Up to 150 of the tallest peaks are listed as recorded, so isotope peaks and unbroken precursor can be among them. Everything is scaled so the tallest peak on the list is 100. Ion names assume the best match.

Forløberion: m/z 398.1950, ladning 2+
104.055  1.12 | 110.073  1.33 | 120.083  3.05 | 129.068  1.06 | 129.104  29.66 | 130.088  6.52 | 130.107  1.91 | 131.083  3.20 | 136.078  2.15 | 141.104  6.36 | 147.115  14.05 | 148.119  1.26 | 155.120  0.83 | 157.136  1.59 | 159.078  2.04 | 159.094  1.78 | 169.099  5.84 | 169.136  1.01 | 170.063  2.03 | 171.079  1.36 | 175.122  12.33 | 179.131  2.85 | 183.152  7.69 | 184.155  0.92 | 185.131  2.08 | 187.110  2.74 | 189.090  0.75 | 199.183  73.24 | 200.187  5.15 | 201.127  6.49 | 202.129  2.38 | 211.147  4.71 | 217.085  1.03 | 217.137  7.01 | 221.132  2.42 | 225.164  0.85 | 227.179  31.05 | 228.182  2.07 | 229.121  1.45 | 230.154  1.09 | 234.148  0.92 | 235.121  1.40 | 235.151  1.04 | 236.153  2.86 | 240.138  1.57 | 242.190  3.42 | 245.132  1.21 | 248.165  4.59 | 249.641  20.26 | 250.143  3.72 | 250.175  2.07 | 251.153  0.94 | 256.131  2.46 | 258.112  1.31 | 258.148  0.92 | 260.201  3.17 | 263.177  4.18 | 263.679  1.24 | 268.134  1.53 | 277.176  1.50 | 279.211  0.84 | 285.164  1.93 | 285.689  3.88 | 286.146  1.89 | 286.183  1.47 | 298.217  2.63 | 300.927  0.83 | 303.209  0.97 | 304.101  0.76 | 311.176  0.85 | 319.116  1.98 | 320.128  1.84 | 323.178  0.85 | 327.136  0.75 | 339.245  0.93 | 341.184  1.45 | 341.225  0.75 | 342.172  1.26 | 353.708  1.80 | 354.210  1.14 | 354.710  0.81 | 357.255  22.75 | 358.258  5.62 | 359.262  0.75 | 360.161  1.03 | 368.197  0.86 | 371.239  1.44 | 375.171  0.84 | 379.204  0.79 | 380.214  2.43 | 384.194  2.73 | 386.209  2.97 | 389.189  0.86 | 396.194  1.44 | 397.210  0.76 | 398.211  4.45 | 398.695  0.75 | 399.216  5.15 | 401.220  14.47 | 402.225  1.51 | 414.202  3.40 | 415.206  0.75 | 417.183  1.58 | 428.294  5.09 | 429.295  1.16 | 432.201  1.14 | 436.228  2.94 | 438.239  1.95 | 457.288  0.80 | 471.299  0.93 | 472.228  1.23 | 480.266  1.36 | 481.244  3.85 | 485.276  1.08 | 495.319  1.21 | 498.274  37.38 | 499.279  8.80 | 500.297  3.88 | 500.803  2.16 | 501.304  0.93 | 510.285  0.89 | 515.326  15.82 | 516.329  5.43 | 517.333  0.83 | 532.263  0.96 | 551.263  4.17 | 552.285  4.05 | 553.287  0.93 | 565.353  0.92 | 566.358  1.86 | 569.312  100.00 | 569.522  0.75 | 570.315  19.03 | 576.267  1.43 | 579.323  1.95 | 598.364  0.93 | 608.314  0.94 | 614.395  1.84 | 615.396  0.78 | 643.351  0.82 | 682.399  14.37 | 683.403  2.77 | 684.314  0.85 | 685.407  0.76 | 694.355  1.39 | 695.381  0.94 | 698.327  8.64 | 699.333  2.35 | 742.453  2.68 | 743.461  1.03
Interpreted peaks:
immonium M 104.055
immonium F 120.083
y1-H2O 129.104
y1-NH3 130.088
y1-H2O isotope 130.107
y1 147.115
y1 isotope 148.119
a2 217.137
y2-H2O 230.154
b2 245.132
y2 248.165
b3 360.161
y3 379.204
p-H2O 2+ 389.189
b4 417.183
y4 436.228
y6 698.327
y6 isotope 699.333
What it could be: {"PFDGMTK": 0.85}
Molecular formula: C35H54N8O11S | Calculated monoisotopic mass: 794.3633 Da | Matched intensity: 13% | From protein: Cof-type HAD-IIB family hydrolase (BTBSAS_40133, A0A291KEW8) | Species: Brochothrix thermosphacta | Observed mass: 794.375 Da

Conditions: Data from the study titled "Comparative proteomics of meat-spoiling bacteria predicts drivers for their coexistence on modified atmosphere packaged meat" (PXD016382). Sample details: material: bacterial cells; medium: meat simulation medium; time: exponential growth phase. The proteins underwent trypsin digestion. The mass spectrometer used was Q Exactive HF-X, with HCD as the fragmentation method.